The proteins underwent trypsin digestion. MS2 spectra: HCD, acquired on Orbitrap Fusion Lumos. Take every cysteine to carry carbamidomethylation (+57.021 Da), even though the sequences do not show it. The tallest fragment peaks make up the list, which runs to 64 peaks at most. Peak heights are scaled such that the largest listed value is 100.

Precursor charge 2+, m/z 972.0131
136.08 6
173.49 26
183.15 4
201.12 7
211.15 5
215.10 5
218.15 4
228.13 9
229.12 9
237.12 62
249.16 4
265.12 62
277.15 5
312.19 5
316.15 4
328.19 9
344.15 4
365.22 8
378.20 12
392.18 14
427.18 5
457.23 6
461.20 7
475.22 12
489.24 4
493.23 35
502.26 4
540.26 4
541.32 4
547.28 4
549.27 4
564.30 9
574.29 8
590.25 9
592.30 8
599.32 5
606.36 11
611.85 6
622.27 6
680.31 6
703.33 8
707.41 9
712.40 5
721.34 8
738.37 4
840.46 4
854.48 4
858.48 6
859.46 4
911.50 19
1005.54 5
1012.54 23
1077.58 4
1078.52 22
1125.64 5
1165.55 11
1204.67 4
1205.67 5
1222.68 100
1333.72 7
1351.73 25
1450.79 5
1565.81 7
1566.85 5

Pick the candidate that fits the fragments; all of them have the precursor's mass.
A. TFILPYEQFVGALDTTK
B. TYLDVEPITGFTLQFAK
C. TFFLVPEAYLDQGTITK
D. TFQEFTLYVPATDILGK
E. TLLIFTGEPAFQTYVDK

B fits best. The matched b and y ions number 0 for A, 18 for B, 0 for C, 1 for D and 0 for E.

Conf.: 0.99
Fragment matches:
ion	m/z
imm. Y	136.08
int. PI-CO	183.15
y2-NH3	201.12
int. PI	211.15
int. DV	215.10
y2	218.15
int. LD	229.12
a2	237.12
int. YL-CO	249.16
b2	265.12
int. YL	277.15
int. PIT	312.19
int. LDV	328.19
int. DVE	344.15
y3	365.22
b3	378.20
int. YLD	392.18
int. LDVE	457.23
b4-H2O	475.22
b4	493.23
a5	564.30
b5-H2O	574.29
b5	592.30
y5	606.36
y11++	611.85
b6-H2O	703.33
y6	707.41
b6	721.34
y7	854.48
y8	911.50
y9	1012.54
y10	1125.64
y11-H2O	1204.67
y11-NH3	1205.67
y11	1222.68
y12-H2O	1333.72
y12	1351.73
y13	1450.79
y14	1565.81